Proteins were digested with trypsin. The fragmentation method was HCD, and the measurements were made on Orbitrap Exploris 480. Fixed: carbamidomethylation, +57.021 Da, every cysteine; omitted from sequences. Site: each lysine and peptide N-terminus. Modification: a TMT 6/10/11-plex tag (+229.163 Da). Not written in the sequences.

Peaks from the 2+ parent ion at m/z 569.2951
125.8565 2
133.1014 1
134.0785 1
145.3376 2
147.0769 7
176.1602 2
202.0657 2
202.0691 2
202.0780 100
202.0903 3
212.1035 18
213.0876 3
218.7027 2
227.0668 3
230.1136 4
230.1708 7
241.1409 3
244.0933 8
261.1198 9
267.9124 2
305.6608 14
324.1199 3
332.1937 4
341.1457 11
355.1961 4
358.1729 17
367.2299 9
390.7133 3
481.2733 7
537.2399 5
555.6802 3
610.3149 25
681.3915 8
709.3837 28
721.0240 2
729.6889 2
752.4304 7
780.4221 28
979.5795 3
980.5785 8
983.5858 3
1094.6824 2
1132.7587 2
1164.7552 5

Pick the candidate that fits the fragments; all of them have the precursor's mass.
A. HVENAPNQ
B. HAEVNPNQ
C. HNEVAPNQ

C.

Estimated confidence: 99%
Fragment annotation: 147.0769 is y1, 212.1035 is internal PN, 230.1708 is whole tag, 244.0933 is y2-NH3, 261.1198 is y2, 341.1457 is y3-NH3, 355.1961 is b4++, 358.1729 is y3, 367.2299 is b1, 390.7133 is b5++, 481.2733 is b2, 610.3149 is b3, 681.3915 is a4, 709.3837 is b4, 752.4304 is a5, 780.4221 is b5